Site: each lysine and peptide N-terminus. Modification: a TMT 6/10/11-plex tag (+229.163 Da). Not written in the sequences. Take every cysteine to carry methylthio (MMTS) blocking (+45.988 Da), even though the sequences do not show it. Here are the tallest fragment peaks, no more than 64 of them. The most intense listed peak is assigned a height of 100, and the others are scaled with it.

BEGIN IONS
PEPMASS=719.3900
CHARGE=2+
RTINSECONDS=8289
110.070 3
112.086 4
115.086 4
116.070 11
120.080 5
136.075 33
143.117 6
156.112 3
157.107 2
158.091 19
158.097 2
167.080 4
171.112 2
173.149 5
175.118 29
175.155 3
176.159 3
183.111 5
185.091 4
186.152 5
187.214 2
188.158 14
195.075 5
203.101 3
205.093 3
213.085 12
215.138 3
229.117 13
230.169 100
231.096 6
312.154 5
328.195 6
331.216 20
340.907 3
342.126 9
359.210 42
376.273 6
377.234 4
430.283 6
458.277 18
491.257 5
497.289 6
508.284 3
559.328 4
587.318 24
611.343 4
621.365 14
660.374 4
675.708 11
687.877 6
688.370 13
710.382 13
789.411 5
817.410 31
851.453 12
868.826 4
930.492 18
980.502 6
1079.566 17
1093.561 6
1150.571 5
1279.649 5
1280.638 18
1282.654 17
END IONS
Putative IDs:
1. EVETEIYGLR (prob. 0.99)
PTMs: only the fixed ones
Precursor error: -4.1 ppm
Explained intensity: 73%
Backbone bonds with an ion: 9 of 9
From protein: Ribosomal oxygenase 2 (Riox2, Q8CFC1)
Annotation: y(1) = 175.118, y(4) = 508.284, y(5) = 621.365, y(7) = 851.453, y(8) = 980.502, y(9) = 1079.566, b(1) = 359.210, b(2) = 458.277, b(3) = 587.318, b(4) = 688.370, b(5) = 817.410, b(6) = 930.492, b(7) = 1093.561, b(8) = 1150.571, y(1)-H2O = 157.107, y(1)-NH3 = 158.091, y(3)-NH3 = 328.195, y(4)-NH3 = 491.257, a(1) = 331.216, a(2) = 430.283, a(3) = 559.328, a(4) = 660.374, a(5) = 789.411, prec-H2O++ = 710.382, GL-CO internal = 143.117, GL internal = 171.112, ET-CO internal = 203.101, ET-H2O internal = 213.085, VE internal = 229.117, ET internal = 231.096, R-NH3 immonium = 112.086, Y immonium = 136.075, intact tag = 230.169

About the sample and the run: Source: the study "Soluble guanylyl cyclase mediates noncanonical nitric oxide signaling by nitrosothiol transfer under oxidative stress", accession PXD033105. The study's record names Mus musculus and Rattus norvegicus. enzyme=trypsin. Spectra were acquired on Q Exactive HF.